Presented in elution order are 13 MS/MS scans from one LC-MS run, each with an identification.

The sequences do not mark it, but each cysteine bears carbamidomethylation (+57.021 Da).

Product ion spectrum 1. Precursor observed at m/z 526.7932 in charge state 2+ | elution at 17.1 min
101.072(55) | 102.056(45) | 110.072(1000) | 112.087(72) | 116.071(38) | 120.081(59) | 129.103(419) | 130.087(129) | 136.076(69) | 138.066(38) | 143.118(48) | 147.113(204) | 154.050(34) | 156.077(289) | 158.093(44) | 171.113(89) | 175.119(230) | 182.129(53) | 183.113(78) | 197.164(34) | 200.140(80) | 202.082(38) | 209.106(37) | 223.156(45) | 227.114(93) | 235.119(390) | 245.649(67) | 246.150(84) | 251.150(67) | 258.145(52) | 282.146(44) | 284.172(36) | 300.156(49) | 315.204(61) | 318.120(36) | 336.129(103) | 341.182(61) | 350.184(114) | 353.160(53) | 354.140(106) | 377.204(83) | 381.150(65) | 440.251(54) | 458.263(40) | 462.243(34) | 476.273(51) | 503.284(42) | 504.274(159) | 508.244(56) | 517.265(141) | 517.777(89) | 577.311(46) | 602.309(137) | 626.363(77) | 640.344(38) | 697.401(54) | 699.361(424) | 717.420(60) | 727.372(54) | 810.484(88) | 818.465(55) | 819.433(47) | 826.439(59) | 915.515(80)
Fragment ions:
147.113  y1
377.204  y3
476.273  y4
717.420  y7
818.465  y8
915.515  y9
458.263  y9++
235.119  b2
577.311  b6
129.103  y1-H2O
130.087  y1-NH3
258.145  y2-H2O
341.182  int(PTAA)
440.251  int(PTAAV)
102.056  immonium E
110.072  immonium H
Putative peptide: HPTAAVVTEK
Chance of being right: 99%
Other possibilities: none
Protein match: Signal transducer and activator of transcription 3 (STAT3, P40763)
Residues: 131-140
Probably co-isolated: QVVSHLQDK [z=2] - y4 503.284, y5 640.344, y6 727.372, y7 826.439

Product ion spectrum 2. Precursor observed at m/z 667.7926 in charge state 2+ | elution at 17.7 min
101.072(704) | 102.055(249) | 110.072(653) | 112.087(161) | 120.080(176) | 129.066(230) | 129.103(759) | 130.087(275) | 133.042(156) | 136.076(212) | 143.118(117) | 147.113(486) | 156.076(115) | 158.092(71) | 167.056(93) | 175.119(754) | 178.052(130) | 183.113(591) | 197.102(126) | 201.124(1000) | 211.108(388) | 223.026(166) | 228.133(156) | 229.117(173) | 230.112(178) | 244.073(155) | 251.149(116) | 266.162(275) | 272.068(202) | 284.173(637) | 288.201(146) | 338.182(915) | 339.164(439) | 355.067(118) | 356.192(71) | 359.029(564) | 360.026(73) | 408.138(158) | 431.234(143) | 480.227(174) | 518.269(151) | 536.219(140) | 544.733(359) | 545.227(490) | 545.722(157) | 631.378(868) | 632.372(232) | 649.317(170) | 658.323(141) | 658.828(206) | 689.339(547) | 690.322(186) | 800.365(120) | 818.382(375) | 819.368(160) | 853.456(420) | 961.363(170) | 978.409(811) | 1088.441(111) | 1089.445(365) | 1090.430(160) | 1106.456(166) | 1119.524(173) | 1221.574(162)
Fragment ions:
147.113  y1
284.173  y2
431.234  y3
518.269  y4
689.339  y6
818.382  y7
978.409  y8
1106.456  y9
229.117  b2
129.103  y1-H2O
130.087  y1-NH3
266.162  y2-H2O
800.365  y7-H2O
1088.441  y9-H2O
1089.445  y9-NH3
544.733  y9-H2O++
545.227  y9-NH3++
211.108  b2-H2O
339.164  b3-H2O
102.055  a1
201.124  a2
228.133  int(VQ)
101.072  immonium Q
110.072  immonium H
120.080  immonium F
133.042  immonium C(cam)
Putative peptide: EVQCEGNSFHK
Chance of being right: 99%
Other possibilities: none
Protein match: Cysteine and glycine-rich protein 1 (CSRP1, P21291)
Residues: 22-32

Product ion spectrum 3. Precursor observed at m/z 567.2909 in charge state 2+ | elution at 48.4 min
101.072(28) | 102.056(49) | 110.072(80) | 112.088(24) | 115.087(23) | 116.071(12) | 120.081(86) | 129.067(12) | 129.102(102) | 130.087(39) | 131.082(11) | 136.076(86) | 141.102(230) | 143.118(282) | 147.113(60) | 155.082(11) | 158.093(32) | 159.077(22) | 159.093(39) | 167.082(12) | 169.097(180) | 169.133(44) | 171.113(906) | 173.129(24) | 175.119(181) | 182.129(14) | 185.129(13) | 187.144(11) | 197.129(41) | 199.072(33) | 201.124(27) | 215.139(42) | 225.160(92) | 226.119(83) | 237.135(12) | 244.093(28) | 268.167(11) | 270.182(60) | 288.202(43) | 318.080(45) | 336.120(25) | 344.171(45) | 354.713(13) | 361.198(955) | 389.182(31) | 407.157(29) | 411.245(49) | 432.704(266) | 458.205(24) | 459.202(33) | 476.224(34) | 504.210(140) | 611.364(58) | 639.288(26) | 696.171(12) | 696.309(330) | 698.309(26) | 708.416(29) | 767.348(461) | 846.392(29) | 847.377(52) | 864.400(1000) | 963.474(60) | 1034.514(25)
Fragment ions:
175.119  y1
361.198  y2
476.224  y3
639.288  y4
696.309  y5
767.348  y6
864.400  y7
432.704  y7++
963.474  y8
1034.514  y9
171.113  b2
270.182  b3
158.093  y1-NH3
344.171  y2-NH3
459.202  y3-NH3
846.392  y7-H2O
847.377  y7-NH3
143.118  a2
101.072  int(AG-CO)
129.067  int(AG)
141.102  int(PA-CO)
169.097  int(PA)
169.133  int(VP-CO)
197.129  int(VP)
226.119  int(PAG)
268.167  int(AVP)
336.120  int(GYD)
389.182  int(PAGY)
407.157  int(AGYD)
504.210  int(PAGYD)
112.088  immonium R-NH3
136.076  immonium Y
159.093  immonium W
Putative peptide: VAVPAGYDWR
Chance of being right: 99%
Other possibilities: none
Protein match: Alanine--glyoxylate aminotransferase (AGXT, P21549)
Residues: 324-333

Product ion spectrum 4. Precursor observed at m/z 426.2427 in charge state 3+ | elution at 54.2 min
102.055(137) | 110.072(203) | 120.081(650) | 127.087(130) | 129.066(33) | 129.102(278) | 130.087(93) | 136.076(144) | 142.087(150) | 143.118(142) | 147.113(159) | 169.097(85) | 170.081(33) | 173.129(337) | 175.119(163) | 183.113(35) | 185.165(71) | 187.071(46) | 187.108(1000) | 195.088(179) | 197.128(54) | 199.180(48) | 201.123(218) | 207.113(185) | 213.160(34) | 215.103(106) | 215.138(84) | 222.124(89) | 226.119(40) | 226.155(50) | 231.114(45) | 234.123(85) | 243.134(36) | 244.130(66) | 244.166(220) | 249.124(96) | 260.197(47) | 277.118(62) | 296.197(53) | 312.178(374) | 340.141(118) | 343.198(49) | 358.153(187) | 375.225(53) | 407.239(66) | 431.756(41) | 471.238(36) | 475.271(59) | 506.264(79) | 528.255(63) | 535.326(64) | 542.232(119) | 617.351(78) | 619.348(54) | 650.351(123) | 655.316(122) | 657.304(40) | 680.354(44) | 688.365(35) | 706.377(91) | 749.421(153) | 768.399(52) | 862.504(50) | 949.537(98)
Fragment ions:
147.113  y1
244.166  y2
535.326  y4
650.351  y5
749.421  y6
862.504  y7
431.756  y7++
949.537  y8
475.271  y8++
215.103  b2
129.102  y1-H2O
130.087  y1-NH3
226.155  y2-H2O
187.108  a2
343.198  int(VDK)
506.264  int(VDKY)
136.076  immonium Y
Putative peptide: DVISLVDKYPK
Chance of being right: 99%
Other possibilities: none
Protein match: Ketohexokinase (KHK, P50053)
Residues: 15-25

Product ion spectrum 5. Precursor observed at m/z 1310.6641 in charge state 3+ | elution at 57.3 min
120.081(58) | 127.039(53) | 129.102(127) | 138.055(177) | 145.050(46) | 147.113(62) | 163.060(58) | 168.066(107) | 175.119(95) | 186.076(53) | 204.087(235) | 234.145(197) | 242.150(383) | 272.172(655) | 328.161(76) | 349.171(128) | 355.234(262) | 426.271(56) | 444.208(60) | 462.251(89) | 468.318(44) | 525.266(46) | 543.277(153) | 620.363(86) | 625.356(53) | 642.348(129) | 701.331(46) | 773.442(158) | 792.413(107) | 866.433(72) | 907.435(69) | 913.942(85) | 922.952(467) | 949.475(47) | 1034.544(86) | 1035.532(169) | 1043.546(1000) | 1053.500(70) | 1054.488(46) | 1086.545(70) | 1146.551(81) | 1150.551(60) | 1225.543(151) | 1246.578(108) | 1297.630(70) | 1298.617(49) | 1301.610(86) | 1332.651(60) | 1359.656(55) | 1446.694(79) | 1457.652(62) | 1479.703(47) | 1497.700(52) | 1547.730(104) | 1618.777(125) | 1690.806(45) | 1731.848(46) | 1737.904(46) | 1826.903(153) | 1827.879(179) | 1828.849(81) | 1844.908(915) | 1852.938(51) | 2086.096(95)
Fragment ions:
147.113  y1
234.145  y2
349.171  y3
462.251  y4
949.475  y9
1086.545  y10
1246.578  y11
1359.656  y12
1446.694  y13
1547.730  y14
1618.777  y15
1731.848  y16
866.433  y16++
1844.908  b16
922.952  b16++
2086.096  b18
1043.546  b18++
129.102  y1-H2O
1826.903  b16-H2O
1827.879  b16-NH3
1034.544  b18-H2O++
242.150  int(IQ)
355.234  int(IQI)
426.271  int(QIIA)
468.318  int(IQII)
Putative peptide: CIEEVEVAPPKAHEVRIQIIATSLCHTDATVIDSK
Chance of being right: 90%
Other possibilities: none
Protein match: All-trans-retinol dehydrogenase [NAD(+)] ADH4 (ADH4, P08319)
Residues: 23-57

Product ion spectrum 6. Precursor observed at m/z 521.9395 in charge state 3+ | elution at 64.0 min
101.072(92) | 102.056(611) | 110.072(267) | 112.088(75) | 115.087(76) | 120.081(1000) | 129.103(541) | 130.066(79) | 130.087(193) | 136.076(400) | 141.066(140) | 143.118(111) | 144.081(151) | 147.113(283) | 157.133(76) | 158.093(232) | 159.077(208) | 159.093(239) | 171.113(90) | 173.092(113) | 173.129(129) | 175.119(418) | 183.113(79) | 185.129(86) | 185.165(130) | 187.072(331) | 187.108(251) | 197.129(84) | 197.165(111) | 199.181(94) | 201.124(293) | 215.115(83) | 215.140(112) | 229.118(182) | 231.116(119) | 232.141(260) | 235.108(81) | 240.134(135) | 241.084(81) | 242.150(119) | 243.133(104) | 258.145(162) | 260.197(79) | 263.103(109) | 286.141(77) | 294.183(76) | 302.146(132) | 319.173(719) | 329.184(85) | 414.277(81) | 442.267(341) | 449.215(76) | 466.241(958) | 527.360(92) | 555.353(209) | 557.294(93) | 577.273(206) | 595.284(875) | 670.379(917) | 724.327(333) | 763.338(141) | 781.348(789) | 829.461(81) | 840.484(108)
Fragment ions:
175.119  y1
232.141  y2
319.173  y3
466.241  y4
595.284  y5
724.327  y6
781.348  y7
258.145  b2
329.184  b3
442.267  b4
555.353  b5
670.379  b6
840.484  b8
158.093  y1-NH3
215.115  y2-NH3
302.146  y3-NH3
449.215  y4-NH3
577.273  y5-H2O
763.338  y7-H2O
240.134  b2-H2O
527.360  a5
143.118  int(LG-CO)
157.133  int(AL-CO)
159.077  int(GE-CO)
171.113  int(LG)
185.129  int(AL)
187.072  int(GE)
201.124  int(ID-CO)
229.118  int(ID)
235.108  int(FS)
286.141  int(DLG)
102.056  immonium E
112.088  immonium R-NH3
120.081  immonium F
Putative peptide: KEALIDLGEEFSGR
Chance of being right: 99%
Other possibilities: none

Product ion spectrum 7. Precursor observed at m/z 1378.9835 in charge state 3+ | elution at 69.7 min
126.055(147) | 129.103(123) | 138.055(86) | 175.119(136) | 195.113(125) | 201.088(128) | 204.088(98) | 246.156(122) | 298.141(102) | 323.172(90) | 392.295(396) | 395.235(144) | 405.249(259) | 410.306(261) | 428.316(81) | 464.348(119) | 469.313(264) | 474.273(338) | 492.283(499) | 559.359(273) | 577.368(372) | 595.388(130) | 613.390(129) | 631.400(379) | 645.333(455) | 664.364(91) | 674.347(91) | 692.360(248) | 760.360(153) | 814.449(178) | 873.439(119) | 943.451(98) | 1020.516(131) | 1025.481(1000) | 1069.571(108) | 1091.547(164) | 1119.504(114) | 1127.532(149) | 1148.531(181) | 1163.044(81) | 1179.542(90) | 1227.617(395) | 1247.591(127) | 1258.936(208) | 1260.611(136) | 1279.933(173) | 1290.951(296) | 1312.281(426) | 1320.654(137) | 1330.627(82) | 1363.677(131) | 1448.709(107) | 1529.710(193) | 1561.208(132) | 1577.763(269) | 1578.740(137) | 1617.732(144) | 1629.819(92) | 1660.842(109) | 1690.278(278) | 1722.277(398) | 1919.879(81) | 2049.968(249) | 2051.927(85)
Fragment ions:
175.119  y1
246.156  y2
645.333  y6
323.172  y6++
760.360  y7
873.439  y8
1020.516  y9
1091.547  y10
1320.654  y12
1448.709  y13
1577.763  y14
2049.968  y18
1025.481  y18++
1163.044  y20++
1561.208  y28++
1722.277  y31++
1279.933  y35+++
1312.281  y36+++
201.088  b2
298.141  b3
692.360  b7
674.347  b7-H2O
664.364  a7
405.249  int(PPPL)
492.283  int(PPPLS)
Putative peptide: EAPPPLSPPQPASPAEEDKM(ox)PPYDEQTQAFIDAAQEAR
Chance of being right: 90%
Other possibilities: none
Protein match: Glucosidase 2 subunit beta (PRKCSH, P14314)
Residues: 337-374

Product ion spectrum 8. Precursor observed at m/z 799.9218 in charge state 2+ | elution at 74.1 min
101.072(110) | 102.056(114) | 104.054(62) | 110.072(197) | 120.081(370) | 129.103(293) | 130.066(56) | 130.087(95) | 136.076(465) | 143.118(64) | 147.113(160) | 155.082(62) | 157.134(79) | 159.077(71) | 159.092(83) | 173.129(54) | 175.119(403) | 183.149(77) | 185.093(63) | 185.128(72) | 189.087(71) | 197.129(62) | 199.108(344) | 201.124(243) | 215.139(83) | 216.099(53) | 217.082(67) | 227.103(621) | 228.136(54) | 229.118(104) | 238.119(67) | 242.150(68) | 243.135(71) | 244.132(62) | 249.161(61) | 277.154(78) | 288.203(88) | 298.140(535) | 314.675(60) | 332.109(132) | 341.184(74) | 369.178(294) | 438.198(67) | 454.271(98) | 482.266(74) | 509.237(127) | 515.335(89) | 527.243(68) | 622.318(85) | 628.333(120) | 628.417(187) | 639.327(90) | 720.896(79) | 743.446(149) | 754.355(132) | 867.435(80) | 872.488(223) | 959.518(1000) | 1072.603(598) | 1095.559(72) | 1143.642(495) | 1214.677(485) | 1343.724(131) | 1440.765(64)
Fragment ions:
175.119  y1
288.203  y2
515.335  y4
628.417  y5
743.446  y6
872.488  y7
959.518  y8
1072.603  y9
1143.642  y10
1214.677  y11
1343.724  y12
1440.765  y13
720.896  y13++
159.077  b2
527.243  b6
238.119  b3-H2O
438.198  b5-H2O
509.237  b6-H2O
622.318  b7-H2O
228.136  a3
157.134  int(AL-CO)
173.129  int(LS-CO)
185.128  int(AL)
189.087  int(SE-CO)
199.108  int(TP)
201.124  int(LS)
217.082  int(SE)
227.103  int(PE)
229.118  int(DI)
298.140  int(PEA)
332.109  int(SED)
369.178  int(PEAA)
482.266  int(PEAAL)
102.056  immonium E
Putative peptide: GTPEAALSEDINLIR
Chance of being right: 99%
Other possibilities: none
Protein match: Signal recognition particle receptor subunit alpha (SRPRA, P08240)
Residues: 268-282

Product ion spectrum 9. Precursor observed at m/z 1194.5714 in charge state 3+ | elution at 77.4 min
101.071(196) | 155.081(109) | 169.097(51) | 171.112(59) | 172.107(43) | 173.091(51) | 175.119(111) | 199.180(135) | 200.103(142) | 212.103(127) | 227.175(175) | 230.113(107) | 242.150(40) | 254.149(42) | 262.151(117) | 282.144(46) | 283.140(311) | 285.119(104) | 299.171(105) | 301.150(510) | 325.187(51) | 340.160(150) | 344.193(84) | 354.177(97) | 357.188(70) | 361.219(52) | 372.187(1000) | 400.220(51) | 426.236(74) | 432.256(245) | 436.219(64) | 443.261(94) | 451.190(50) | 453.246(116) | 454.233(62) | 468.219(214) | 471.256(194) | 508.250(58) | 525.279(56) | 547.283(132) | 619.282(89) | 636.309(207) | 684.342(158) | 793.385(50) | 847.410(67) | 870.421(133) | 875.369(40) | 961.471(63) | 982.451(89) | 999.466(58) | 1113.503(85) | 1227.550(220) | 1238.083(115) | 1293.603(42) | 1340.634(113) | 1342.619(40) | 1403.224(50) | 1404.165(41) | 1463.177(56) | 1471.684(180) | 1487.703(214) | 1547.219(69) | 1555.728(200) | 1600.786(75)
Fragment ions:
175.119  y1
262.151  y2
361.219  y3
432.256  y4
547.283  y5
684.342  y6
870.421  y7
999.466  y8
1113.503  y9
1227.550  y10
1340.634  y11
1487.703  y12
1600.786  y13
1238.083  y20++
1471.684  y24++
1555.728  y26++
173.091  b2
301.150  b3
372.187  b4
471.256  b5
344.193  y3-NH3
172.107  y3-H2O++
1293.603  y21-NH3++
1463.177  y24-NH3++
1547.219  y26-NH3++
155.081  b2-H2O
283.140  b3-H2O
354.177  b4-H2O
453.246  b5-H2O
454.233  b5-NH3
961.471  b10-NH3
443.261  a5
169.097  int(PA)
171.112  int(AV)
200.103  int(QA)
212.103  int(PN)
230.113  int(TQ)
242.150  int(QI)
299.171  int(QAV)
340.160  int(PNQ)
400.220  int(TQAV)
468.219  int(PNQQ)
508.250  int(PAPNQ)
636.309  int(PAPNQQ)
101.071  immonium Q
Putative peptide: ATQAVPAPNQQPEVFCNQIFINNEWHDAVSR selected as M+1
Chance of being right: 90%
Other possibilities: none
Protein match: Aldehyde dehydrogenase, mitochondrial (ALDH2, P05091)
Residues: 21-51

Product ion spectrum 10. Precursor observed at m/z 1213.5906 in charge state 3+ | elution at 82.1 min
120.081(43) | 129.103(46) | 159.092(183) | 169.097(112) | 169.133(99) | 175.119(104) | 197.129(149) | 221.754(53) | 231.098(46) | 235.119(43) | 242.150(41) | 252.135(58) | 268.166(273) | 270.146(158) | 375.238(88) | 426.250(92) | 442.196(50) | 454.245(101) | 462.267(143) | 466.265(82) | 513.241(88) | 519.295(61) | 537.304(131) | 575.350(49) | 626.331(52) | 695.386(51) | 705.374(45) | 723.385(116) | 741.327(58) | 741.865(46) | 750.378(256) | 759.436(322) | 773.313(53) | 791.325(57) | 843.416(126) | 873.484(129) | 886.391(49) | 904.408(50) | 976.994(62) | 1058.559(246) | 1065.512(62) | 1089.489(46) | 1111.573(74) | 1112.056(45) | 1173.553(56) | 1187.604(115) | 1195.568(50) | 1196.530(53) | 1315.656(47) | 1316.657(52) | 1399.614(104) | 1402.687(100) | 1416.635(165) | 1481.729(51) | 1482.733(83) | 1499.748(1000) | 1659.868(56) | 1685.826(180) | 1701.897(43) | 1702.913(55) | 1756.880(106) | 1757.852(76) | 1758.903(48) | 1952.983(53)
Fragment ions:
175.119  y1
375.238  y3
462.267  y4
575.350  y5
759.436  y7
873.484  y8
1058.559  y10
1187.604  y11
1315.656  y12
1402.687  y13
1499.748  y14
750.378  y14++
1685.826  y15
843.416  y15++
1756.880  y16
1952.983  y18
976.994  y18++
1111.573  y21++
231.098  b2
791.325  b7
904.408  b8
1089.489  b10
1416.635  b13
1481.729  y14-H2O
1482.733  y14-NH3
741.865  y14-NH3++
773.313  b7-H2O
886.391  b8-H2O
1399.614  b13-NH3
169.097  int(PA)
169.133  int(VP-CO)
197.129  int(VP)
252.135  int(PAT-H2O)
268.166  int(VPA)
270.146  int(PAT)
442.196  int(PSQE)
454.245  int(PVAW)
466.265  int(PATPV)
537.304  int(PATPVA)
159.092  immonium W
1316.657  y12 M+1
Putative peptide: TEATSDWLNANNVPATPVAWPSQEGQNPSLSSIR selected as M+1
Chance of being right: 90%
Other possibilities: none
Protein match: Carbamoyl-phosphate synthase [ammonia], mitochondrial (CPS1, P31327)
Residues: 1391-1424

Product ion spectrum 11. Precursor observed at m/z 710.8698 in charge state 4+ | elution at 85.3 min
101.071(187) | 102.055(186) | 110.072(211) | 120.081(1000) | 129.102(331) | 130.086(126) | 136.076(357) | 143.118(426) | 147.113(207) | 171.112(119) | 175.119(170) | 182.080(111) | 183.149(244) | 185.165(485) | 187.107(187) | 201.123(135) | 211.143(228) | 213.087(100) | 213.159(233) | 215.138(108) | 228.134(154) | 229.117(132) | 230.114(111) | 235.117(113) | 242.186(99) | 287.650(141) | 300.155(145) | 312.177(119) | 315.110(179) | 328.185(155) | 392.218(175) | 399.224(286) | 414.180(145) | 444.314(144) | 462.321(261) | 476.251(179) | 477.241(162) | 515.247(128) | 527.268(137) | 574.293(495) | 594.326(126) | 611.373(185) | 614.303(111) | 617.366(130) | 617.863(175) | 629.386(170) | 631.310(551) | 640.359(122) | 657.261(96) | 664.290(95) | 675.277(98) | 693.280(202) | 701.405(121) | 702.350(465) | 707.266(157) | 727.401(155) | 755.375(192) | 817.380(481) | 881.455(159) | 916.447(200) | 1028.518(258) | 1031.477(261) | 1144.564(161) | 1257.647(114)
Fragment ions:
175.119  y1
477.241  y4
574.293  y5
287.650  y5++
631.310  y6
702.350  y7
817.380  y8
916.447  y9
1031.477  y10
1144.564  y11
1257.647  y12
213.159  b2
328.185  b3
399.224  b4
727.401  b8
185.165  a2
300.155  int(IDA)
315.110  int(PGC)
414.180  int(PGCV)
101.071  immonium Q
Putative peptide: VIDAISGAITQTPGCVLLDVDAGPSTNR
Chance of being right: 99%
Other possibilities: none
Protein match: Formimidoyltransferase-cyclodeaminase (FTCD, O95954)
Residues: 19-46

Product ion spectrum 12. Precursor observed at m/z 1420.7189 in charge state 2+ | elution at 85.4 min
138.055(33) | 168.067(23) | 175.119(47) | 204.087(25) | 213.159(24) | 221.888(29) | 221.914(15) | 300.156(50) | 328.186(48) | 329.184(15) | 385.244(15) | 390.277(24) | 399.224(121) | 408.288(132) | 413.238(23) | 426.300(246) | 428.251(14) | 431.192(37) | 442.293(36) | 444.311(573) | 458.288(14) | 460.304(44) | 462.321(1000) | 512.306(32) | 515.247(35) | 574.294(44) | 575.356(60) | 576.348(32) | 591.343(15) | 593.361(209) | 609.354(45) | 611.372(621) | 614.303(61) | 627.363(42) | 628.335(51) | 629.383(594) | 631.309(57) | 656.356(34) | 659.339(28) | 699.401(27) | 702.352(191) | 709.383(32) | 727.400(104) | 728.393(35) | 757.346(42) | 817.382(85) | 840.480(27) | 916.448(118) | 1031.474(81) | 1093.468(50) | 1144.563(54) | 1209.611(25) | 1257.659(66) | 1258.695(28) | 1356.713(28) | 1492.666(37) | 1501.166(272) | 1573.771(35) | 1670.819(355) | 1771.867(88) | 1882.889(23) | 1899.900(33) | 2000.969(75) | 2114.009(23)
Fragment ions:
175.119  y1
574.294  y5
631.309  y6
702.352  y7
817.382  y8
916.448  y9
1031.474  y10
1144.563  y11
1257.659  y12
1356.713  y13
1573.771  y15
1670.819  y16
1771.867  y17
1899.900  y18
2000.969  y19
213.159  b2
328.186  b3
399.224  b4
512.306  b5
656.356  b7
727.400  b8
840.480  b9
1882.889  y18-NH3
709.383  b8-H2O
699.401  a8
300.156  int(IDA)
329.184  int(AISG)
413.238  int(IDAI)
Putative peptide: VIDAISGAITQTPGCVLLDVDAGPSTNR
Chance of being right: 90%
Other possibilities: none
Protein match: Formimidoyltransferase-cyclodeaminase (FTCD, O95954)
Residues: 19-46

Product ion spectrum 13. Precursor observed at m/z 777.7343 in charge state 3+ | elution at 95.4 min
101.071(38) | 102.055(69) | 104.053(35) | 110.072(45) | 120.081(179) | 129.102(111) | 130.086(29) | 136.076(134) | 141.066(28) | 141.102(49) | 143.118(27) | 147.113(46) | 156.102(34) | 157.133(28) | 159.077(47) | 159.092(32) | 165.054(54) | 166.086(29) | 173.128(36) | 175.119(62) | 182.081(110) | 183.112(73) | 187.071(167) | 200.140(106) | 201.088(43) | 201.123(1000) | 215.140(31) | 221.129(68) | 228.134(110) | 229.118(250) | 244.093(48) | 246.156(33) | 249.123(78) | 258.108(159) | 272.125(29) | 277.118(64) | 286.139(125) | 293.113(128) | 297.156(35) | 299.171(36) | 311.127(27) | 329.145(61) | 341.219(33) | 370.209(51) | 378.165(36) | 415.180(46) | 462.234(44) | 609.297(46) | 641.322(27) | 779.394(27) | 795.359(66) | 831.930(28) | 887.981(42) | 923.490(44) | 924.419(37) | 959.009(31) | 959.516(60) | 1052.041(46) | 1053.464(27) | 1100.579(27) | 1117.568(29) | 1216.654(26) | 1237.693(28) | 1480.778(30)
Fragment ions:
182.081  y1
311.127  y2
923.490  y15++
959.009  y16++
1052.041  y18++
229.118  b2
286.139  b3
415.180  b4
293.113  y2-H2O
1237.693  y10-H2O
201.123  a2
159.077  int(GE-CO)
187.071  int(GE)
200.140  int(LN-CO)
201.088  int(EA)
221.129  int(TF-CO)
228.134  int(LN)
244.093  int(NE)
249.123  int(TF)
258.108  int(GEA)
272.125  int(EAA)
277.118  int(FE)
299.171  int(ALN)
329.145  int(GEAA)
370.209  int(AALN)
378.165  int(TFE)
102.055  immonium E
120.081  immonium F
136.076  immonium Y
959.516  y16++ M+1
Putative peptide: DLGEAALNEYLRVKTVTFEY
Chance of being right: 90%
Other possibilities: none
Protein match: Cytosolic 10-formyltetrahydrofolate dehydrogenase (ALDH1L1, O75891)
Residues: 883-902

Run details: Organism(s): Homo sapiens. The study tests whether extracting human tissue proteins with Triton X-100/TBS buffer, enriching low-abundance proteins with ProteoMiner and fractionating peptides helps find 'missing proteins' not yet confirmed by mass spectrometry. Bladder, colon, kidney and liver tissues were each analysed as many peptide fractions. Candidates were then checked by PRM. Recorded for this sample: material: liver tissue; method: LC-MS/MS, Q Exactive HF. MS/MS fragmentation: HCD.